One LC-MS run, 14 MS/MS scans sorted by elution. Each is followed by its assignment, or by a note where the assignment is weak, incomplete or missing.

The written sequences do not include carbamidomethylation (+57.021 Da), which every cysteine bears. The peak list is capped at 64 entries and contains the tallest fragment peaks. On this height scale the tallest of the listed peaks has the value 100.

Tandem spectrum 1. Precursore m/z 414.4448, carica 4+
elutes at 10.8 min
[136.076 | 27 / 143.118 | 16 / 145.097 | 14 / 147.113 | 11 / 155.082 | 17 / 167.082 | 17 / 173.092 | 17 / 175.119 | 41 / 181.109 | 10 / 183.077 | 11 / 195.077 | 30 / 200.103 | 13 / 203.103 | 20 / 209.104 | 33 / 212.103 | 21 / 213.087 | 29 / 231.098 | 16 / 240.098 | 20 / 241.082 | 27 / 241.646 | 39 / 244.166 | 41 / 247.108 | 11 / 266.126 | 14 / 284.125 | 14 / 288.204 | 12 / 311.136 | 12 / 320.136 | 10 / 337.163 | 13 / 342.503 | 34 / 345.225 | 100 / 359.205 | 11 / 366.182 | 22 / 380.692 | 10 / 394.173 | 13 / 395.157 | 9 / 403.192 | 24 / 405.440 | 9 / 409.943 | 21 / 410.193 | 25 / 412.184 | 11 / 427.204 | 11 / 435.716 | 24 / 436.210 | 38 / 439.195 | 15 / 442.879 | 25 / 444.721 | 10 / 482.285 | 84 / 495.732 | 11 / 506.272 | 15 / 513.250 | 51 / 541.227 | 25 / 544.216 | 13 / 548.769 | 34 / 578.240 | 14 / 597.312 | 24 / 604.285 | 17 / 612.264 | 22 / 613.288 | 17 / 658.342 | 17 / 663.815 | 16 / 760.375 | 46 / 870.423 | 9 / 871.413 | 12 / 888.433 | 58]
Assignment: QEATEAHQYDHGLR, 99%
PTMs: none; Mass error: +0.3 ppm; Bond coverage: 11 of 13
Peak annotations: 345.225 (y3), 482.285 (y4), 888.433 (y7), 513.250 (y8^2), 760.375 (y6), 175.119 (y1), 241.646 (y4^2), 436.210 (y7-17^2), 342.503 (y8^3), 548.769 (y9^2), 209.104 (int(AH)), 213.087 (int(TE-18)), 241.082 (b2-17), 136.076 (imm(Y)), 541.227 (b5-18), 410.193 (p-17^4), 442.879 (y11^3), 435.716 (y7-18^2), 597.312 (y5), 366.182 (y9^3), 612.264 (b6-18), 409.943 (p-18^4), 203.103 (int(TE-28)), 240.098 (b2-18), 613.288 (y10^2), 604.285 (y10-18^2), 173.092 (int(AT)), 155.082 (int(AT-18)), 231.098 (int(TE)), 663.815 (y11^2), 439.195 (b8-18^2), 145.097 (int(AT-28)), 578.240 (b10-18^2), 266.126 (int(HQ)), 337.163 (int(AHQ)), 544.216 (int(HQYD)), 311.136 (b3-18), 288.204 (y2), 871.413 (y7-17), 412.184 (b4-18), 444.721 (y7^2), 181.109 (int(AH-28)), 380.692 (y6^2), 870.423 (y7-18)

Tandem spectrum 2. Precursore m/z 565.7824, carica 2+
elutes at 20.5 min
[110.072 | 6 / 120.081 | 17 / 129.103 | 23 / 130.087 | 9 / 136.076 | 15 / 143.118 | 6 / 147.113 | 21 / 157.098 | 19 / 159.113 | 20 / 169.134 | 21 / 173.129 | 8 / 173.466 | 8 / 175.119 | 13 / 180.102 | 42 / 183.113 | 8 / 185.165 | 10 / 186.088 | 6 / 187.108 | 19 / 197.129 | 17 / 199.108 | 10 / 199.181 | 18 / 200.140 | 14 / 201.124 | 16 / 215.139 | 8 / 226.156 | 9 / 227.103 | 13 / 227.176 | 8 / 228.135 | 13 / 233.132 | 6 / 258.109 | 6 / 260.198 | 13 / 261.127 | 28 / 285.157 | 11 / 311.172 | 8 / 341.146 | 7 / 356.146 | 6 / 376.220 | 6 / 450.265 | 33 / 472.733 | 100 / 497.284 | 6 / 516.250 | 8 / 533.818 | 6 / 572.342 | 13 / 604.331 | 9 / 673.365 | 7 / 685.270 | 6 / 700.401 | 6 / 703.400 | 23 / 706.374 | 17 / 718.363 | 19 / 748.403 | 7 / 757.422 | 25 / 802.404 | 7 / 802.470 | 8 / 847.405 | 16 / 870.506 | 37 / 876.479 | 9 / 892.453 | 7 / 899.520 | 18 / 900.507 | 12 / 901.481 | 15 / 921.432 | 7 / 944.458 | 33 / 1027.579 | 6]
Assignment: VSPEEAEELK, 99%
PTMs: none; Mass error: -0.0 ppm; Bond coverage: 6 of 9
Peak annotations: 472.733 (y8^2), 944.458 (y8), 129.103 (y1-18), 147.113 (y1), 159.113 (a2), 718.363 (y6), 187.108 (b2), 847.405 (y7), 260.198 (y2), 130.087 (y1-17), 516.250 (y9^2), 685.270 (int(PEEAEE)), 356.146 (int(PEE))

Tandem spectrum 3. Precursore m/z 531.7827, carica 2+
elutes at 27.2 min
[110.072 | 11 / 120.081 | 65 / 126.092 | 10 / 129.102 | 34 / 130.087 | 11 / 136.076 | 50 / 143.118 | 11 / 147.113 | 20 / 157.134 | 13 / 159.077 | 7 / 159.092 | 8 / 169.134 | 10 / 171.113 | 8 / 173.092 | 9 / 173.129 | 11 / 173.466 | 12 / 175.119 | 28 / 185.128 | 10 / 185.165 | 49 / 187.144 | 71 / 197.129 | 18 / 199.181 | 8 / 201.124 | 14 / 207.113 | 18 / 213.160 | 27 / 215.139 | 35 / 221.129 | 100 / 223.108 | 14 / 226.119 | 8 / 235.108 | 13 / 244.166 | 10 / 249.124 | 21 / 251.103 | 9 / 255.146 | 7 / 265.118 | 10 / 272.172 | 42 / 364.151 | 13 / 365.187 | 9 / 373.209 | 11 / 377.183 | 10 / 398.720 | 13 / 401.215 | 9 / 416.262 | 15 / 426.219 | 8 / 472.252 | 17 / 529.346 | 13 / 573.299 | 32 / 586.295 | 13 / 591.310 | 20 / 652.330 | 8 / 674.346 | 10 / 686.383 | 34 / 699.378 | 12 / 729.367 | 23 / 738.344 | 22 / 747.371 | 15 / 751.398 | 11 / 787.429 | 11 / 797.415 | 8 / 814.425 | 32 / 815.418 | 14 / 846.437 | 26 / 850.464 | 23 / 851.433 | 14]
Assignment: TFQLTAEPR, 99%
PTMs: none; Mass error: +0.3 ppm; Bond coverage: 7 of 8
Peak annotations: 221.129 (a2), 120.081 (imm(F)), 272.172 (y2), 686.383 (y6), 573.299 (y5), 175.119 (y1), 249.124 (b2), 591.310 (b5), 472.252 (y4), 398.720 (y7-18^2), 377.183 (b3), 401.215 (y3), 797.415 (y7-17), 255.146 (y2-17)

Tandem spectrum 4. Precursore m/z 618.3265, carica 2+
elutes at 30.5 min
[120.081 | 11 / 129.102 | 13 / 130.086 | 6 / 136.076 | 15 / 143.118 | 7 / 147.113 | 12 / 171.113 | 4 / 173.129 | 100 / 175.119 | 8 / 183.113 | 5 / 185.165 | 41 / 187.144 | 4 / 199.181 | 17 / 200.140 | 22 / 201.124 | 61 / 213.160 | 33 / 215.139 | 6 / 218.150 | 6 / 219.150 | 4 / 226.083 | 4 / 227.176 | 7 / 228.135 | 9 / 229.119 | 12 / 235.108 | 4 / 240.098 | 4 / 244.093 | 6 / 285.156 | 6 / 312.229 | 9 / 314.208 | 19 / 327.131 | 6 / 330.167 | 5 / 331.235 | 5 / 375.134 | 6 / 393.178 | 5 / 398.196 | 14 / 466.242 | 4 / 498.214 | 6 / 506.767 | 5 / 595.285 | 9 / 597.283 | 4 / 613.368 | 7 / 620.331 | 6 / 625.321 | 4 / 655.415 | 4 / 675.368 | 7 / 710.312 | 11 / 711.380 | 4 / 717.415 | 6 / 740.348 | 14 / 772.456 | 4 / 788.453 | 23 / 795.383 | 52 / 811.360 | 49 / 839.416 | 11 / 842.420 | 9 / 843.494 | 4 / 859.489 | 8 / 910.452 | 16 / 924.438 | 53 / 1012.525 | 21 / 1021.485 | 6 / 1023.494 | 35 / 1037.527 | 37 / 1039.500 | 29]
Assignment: VIVEPTVYCR, 99%
PTMs: only the fixed ones; Mass error: +0.4 ppm; Bond coverage: 6 of 9
Peak annotations: 795.383 (y6), 185.165 (a2), 1023.494 (y8), 213.160 (b2), 136.076 (imm(Y)), 398.196 (y6^2), 312.229 (b3), 175.119 (y1), 498.214 (y3), 597.283 (y4)

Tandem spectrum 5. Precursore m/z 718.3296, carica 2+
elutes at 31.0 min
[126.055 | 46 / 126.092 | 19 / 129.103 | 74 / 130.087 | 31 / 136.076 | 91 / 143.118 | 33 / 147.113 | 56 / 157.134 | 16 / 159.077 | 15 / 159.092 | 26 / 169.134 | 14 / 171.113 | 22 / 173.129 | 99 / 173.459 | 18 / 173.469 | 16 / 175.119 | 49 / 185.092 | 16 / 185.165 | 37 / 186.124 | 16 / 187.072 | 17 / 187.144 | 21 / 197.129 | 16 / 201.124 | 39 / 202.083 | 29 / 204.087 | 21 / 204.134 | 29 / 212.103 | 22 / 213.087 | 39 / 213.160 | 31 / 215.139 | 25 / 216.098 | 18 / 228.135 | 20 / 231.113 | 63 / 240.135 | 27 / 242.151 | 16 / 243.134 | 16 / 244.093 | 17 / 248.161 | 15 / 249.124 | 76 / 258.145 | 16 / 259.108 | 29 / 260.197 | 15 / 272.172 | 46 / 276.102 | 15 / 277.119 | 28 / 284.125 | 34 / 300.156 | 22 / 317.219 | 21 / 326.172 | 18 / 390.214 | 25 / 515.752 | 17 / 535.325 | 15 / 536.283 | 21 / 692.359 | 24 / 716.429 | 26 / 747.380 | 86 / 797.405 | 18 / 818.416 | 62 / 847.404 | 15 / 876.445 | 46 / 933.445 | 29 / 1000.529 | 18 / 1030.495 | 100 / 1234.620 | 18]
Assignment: EFEPDAPNYTPR, 99%
PTMs: none; Mass error: +2.1 ppm; Bond coverage: 8 of 11
Peak annotations: 1030.495 (y9), 136.076 (imm(Y)), 747.380 (y6), 249.124 (a2), 818.416 (y7), 175.119 (y1), 272.172 (y2), 284.125 (int(PDA)), 933.445 (y8), 259.108 (b2-18), 277.119 (b2), 536.283 (y4), 515.752 (y9^2)

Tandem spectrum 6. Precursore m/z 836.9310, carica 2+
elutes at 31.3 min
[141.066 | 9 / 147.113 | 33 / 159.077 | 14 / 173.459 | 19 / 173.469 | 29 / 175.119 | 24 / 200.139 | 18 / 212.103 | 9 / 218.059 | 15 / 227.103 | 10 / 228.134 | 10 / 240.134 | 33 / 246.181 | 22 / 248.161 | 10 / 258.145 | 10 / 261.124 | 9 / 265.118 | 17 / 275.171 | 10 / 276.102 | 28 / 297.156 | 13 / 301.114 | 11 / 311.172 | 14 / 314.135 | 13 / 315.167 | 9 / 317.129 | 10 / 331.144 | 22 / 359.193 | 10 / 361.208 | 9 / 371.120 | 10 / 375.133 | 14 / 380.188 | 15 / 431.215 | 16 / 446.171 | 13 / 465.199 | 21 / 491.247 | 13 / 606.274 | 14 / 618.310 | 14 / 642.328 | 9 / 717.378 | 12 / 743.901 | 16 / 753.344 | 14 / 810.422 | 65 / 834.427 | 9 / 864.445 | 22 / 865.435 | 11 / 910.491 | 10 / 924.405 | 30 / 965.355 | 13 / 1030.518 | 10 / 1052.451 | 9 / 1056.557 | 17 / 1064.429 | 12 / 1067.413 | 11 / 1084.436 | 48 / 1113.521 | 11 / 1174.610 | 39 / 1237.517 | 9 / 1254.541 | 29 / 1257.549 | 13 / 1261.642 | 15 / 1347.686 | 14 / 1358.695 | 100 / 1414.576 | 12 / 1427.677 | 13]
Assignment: DAKPSPNVFVQEDVK, 99%
PTMs: none; Mass error: +0.4 ppm; Bond coverage: 10 of 14
Peak annotations: 1358.695 (y12), 1174.610 (y10), 147.113 (y1), 864.445 (y7), 246.181 (y2), 743.901 (y13^2), 1261.642 (y11), 618.310 (y5), 311.172 (int(PNV)), 159.077 (a2), 297.156 (b3-18), 1427.677 (b13), 717.378 (y6), 361.208 (y3), 315.167 (b3), 642.328 (int(PSPNVF))
Probable co-eluting peptide: GTVCGLCGNFDDQTK/2 at m/z 836.36, with 248.161 (y2), 258.145 (b3), 491.247 (y4), 606.274 (y5), 753.344 (y6), 924.405 (y8), 1084.436 (y9), 1254.541 (y11), 1414.576 (y12)

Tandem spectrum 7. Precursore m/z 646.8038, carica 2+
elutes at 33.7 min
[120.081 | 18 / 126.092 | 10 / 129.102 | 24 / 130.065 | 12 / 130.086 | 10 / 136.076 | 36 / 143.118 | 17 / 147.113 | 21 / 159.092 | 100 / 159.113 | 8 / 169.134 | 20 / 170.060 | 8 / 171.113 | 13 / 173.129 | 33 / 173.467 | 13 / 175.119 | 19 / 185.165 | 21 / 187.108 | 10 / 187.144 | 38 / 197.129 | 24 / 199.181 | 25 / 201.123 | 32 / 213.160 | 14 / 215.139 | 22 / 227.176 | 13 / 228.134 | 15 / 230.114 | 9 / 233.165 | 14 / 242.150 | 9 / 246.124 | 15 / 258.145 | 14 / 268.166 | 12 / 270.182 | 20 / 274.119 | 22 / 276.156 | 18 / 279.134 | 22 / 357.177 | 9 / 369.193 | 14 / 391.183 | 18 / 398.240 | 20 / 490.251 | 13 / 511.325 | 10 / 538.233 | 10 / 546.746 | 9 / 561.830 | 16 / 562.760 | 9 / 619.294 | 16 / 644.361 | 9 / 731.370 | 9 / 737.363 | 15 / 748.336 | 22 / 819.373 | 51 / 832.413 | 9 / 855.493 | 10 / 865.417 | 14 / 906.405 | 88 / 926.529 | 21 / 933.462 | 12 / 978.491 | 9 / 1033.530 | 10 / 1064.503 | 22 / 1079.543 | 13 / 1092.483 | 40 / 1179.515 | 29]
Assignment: LSWSAEEVDEK, 99%
PTMs: none; Mass error: -0.1 ppm; Bond coverage: 10 of 10
Peak annotations: 159.092 (imm(W)), 906.405 (y8), 819.373 (y7), 1092.483 (y9), 173.129 (a2), 201.123 (b2), 1179.515 (y10), 129.102 (y1-18), 748.336 (y6), 274.119 (int(SW)), 147.113 (y1), 391.183 (y3), 276.156 (y2), 619.294 (y5), 246.124 (int(SW-28)), 258.145 (y2-18), 369.193 (b3-18), 490.251 (y4), 130.086 (y1-17), 538.233 (y9-17^2), 546.746 (y9^2)

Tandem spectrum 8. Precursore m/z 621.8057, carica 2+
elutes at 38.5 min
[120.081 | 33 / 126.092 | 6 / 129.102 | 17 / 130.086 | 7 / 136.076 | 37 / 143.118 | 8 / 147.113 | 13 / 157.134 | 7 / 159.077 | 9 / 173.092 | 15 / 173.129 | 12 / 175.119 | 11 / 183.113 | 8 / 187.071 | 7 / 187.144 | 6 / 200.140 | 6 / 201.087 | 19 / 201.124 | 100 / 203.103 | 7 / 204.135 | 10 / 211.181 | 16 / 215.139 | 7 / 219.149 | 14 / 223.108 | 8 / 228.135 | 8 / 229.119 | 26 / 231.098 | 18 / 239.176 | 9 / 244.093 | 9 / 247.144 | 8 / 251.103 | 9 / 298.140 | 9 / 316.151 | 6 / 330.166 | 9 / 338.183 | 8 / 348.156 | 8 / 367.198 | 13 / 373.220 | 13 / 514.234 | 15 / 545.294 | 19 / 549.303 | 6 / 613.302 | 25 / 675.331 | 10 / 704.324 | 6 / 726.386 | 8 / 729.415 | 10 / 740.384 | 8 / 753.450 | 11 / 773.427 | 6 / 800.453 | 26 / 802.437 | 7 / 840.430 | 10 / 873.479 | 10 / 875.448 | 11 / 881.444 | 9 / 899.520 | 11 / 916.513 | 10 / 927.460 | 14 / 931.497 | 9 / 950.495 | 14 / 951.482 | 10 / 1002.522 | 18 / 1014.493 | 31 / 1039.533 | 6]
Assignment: DLSSNIVM(ox)YGK, 99%
PTMs: oxidation on M8; Mass error: +0.5 ppm; Bond coverage: 9 of 10
Peak annotations: 201.124 (a2), 136.076 (imm(Y)), 1014.493 (y9), 229.119 (b2), 613.302 (y5), 129.102 (y1-18), 514.234 (y4), 927.460 (y8), 950.495 (y9-64), 147.113 (y1), 367.198 (y3), 840.430 (y7), 204.135 (y2), 298.140 (b3-18), 726.386 (y6), 130.086 (y1-17), 316.151 (b3), 549.303 (y5-64)

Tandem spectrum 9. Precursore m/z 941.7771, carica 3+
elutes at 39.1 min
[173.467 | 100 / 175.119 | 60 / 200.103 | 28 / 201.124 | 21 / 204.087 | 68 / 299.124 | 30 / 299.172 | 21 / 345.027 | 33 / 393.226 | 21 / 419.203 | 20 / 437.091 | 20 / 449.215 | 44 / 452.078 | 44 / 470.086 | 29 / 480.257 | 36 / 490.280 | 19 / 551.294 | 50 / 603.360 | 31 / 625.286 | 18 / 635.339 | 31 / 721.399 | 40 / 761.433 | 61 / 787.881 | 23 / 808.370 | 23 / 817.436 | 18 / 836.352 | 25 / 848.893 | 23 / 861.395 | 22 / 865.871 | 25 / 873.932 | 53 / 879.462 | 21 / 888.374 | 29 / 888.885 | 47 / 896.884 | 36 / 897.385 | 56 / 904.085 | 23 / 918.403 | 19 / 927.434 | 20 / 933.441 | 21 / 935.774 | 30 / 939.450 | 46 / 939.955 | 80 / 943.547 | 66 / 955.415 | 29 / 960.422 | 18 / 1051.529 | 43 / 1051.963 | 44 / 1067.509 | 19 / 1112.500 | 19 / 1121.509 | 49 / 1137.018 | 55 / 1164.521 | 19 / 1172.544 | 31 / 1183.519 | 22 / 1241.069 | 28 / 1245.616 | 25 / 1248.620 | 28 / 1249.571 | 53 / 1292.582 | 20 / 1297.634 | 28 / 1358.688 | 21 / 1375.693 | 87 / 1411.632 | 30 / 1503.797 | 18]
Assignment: IGATHAGISVGEDGATHQCNEDIALMR, 90%
PTMs: only the fixed ones; Mass error: +0.7 ppm; Bond coverage: 12 of 26
Peak annotations: 175.119 (y1), 1137.018 (y21^2), 1249.571 (y10), 551.294 (b6), 1121.509 (y9), 1051.963 (y19^2), 721.399 (b8), 480.257 (b5), 1172.544 (y22^2), 603.360 (y5), 935.774 (p-18^3), 1241.069 (y23^2), 787.881 (b17^2), 904.085 (y26^3), 808.370 (y14^2), 861.395 (y24^3), 490.280 (y4), 625.286 (y10^2)

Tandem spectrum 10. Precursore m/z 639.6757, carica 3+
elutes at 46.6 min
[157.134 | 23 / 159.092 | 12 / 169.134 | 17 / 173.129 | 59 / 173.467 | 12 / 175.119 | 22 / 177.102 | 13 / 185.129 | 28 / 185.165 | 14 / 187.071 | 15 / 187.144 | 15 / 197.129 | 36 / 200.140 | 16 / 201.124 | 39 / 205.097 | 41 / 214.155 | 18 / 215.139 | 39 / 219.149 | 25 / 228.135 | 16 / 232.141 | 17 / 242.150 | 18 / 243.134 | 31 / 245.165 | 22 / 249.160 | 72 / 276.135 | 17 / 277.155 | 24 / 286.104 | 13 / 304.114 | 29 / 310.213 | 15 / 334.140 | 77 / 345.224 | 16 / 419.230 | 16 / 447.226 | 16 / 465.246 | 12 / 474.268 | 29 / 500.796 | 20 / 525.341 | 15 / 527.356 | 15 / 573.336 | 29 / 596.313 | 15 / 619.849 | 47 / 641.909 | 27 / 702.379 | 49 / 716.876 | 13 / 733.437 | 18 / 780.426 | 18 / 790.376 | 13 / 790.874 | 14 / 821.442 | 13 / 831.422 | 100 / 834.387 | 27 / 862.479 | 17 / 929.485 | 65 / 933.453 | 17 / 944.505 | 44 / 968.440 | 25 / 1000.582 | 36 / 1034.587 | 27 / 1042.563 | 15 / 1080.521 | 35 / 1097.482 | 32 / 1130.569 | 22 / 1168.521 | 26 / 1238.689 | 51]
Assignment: IYTSDVPVLPHYVGATGK, 60%
Peak annotations: 249.160 (a2), 929.485 (y9), 1238.689 (y12), 619.849 (y12^2), 277.155 (b2), 447.226 (b4-18), 1042.563 (y10), 465.246 (y9^2)

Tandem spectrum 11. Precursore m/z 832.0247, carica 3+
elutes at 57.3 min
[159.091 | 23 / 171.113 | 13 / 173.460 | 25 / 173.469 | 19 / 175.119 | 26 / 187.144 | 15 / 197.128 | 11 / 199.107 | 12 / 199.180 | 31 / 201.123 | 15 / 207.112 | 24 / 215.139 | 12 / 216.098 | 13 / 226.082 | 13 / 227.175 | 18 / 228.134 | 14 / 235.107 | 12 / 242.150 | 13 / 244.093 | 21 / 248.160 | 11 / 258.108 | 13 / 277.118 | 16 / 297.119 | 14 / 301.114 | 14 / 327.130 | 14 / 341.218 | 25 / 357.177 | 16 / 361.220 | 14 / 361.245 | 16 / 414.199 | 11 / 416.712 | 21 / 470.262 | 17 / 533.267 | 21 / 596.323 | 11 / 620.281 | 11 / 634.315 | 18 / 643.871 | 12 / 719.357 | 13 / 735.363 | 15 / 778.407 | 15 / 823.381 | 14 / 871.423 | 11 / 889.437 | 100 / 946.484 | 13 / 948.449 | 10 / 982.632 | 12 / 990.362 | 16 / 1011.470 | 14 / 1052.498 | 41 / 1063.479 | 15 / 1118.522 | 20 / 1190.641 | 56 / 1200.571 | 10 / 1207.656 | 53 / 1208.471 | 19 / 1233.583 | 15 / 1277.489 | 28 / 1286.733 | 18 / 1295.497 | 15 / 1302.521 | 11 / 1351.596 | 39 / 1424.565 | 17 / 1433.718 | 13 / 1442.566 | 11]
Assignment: SFDMDHEQFASFYGPTTGDSVR, 99%
PTMs: none; Mass error: -0.8 ppm; Bond coverage: 12 of 21
Peak annotations: 889.437 (y9), 1052.498 (y10), 1277.489 (b11-18), 175.119 (y1), 207.112 (a2), 416.712 (y8^2), 533.267 (y5), 1208.471 (b10), 634.315 (y6), 1424.565 (b12-18), 990.362 (b8), 357.177 (int(GPTT)), 735.363 (y7), 1295.497 (b11), 361.220 (y3), 235.107 (b2), 1442.566 (b12), 871.423 (y9-18)

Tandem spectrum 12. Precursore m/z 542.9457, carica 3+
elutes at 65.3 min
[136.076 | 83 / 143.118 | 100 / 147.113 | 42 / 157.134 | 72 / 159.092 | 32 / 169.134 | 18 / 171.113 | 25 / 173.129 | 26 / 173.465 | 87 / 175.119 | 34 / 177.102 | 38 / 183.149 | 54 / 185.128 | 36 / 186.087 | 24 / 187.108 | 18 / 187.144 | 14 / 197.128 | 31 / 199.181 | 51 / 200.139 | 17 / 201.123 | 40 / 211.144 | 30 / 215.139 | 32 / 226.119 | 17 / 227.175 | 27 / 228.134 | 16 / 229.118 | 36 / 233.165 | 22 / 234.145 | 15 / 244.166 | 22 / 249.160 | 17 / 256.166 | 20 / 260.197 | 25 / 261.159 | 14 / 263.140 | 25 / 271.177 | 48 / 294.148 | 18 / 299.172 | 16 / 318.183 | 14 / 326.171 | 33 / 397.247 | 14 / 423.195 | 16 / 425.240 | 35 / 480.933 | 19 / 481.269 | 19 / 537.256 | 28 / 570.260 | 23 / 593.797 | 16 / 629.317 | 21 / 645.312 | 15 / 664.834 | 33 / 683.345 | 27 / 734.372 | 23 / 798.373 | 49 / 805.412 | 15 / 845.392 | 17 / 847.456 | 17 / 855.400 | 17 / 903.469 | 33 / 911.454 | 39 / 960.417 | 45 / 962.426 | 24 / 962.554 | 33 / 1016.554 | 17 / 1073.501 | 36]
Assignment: AGGIAAIIDAEHAFDR, 99%
PTMs: none; Mass error: -0.6 ppm; Bond coverage: 9 of 15
Peak annotations: 271.177 (a4), 960.417 (y8), 1073.501 (y9), 175.119 (y1), 664.834 (y12^2), 537.256 (y9^2), 186.087 (b3), 629.317 (y11^2), 845.392 (y7), 299.172 (b4), 423.195 (y7^2), 593.797 (y10^2), 645.312 (y5)

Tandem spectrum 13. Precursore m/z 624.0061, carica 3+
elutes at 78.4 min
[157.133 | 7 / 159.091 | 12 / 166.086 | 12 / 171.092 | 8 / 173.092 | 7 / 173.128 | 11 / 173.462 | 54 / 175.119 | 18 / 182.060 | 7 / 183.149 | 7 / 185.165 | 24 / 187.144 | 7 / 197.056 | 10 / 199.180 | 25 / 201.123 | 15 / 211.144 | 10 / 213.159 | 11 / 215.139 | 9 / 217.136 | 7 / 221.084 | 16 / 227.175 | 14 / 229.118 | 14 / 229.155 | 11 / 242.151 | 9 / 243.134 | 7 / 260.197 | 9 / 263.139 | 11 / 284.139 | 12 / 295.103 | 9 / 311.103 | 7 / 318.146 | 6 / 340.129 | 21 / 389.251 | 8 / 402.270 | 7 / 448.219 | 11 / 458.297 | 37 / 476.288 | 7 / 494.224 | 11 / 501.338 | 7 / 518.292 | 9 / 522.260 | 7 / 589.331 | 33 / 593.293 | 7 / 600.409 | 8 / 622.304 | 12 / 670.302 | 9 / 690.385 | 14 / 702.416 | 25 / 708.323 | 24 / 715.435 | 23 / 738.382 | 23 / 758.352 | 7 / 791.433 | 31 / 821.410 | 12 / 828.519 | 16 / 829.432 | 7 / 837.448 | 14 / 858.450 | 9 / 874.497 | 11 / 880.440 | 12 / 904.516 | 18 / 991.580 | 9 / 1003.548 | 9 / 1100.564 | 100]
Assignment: LVPPPLAFDVLDAVM(ox)EK, 90%
PTMs: oxidation on M15; Mass error: +0.4 ppm; Bond coverage: 5 of 16
Peak annotations: 185.165 (a2), 708.323 (y6), 821.410 (y7), 213.159 (b2), 389.251 (b4-18), 522.260 (y4), 593.293 (y5), 829.432 (y15^2)

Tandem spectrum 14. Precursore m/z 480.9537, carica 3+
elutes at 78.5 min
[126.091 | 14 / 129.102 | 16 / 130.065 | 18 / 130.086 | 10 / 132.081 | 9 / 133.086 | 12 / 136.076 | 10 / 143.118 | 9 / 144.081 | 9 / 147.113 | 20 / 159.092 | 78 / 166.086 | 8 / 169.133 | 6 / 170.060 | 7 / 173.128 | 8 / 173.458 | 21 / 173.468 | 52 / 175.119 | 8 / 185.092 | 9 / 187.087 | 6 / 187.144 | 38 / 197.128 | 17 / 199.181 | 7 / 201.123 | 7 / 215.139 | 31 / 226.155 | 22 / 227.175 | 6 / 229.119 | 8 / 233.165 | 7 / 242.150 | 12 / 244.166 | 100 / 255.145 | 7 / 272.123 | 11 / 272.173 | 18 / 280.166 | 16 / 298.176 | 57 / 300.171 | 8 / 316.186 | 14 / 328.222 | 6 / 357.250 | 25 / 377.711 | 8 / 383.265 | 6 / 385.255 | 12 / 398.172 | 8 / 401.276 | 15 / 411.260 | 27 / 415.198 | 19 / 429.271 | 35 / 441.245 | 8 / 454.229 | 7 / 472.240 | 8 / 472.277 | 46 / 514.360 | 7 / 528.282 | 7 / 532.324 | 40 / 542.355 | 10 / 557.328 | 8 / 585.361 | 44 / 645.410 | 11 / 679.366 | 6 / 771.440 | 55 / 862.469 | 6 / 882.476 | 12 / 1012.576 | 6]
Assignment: ITTLLQWLDLPK, 99%
PTMs: none; Mass error: +0.3 ppm; Bond coverage: 10 of 11
Peak annotations: 244.166 (y2), 159.092 (imm(W)), 298.176 (b3-18), 771.440 (y6), 472.277 (y4), 585.361 (y5), 187.144 (a2), 429.271 (b4), 215.139 (b2), 411.260 (b4-18), 357.250 (y3), 226.155 (y2-18), 147.113 (y1), 415.198 (int(WLD)), 197.128 (b2-18), 129.102 (y1-18), 401.276 (a4), 316.186 (b3), 242.150 (int(LQ)), 882.476 (y7-17), 542.355 (b5), 130.086 (y1-17), 300.171 (int(WL)), 229.119 (int(LD)), 441.245 (y7-18^2), 377.711 (y6-17^2), 199.181 (int(LL-28)), 201.123 (int(LD-28)), 528.282 (int(WLDL)), 514.360 (a5), 227.175 (int(LL)), 328.222 (int(TLL)), 1012.576 (y8)

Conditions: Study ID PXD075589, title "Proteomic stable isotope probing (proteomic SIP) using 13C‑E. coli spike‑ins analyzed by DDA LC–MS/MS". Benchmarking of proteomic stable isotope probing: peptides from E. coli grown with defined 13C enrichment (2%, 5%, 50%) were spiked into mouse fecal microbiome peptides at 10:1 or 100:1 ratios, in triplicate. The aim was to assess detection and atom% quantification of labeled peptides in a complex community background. Sample conditions: organism: mouse gut microbiome with Escherichia coli spike-in; material: feces peptides spiked with E. coli peptides; treatment: 13C-labeled E. coli peptide spike-in; dose: 2 atom% 13C. The proteins had been digested by trypsin. The measurements used Orbitrap Fusion as the mass spectrometer and HCD for fragmentation.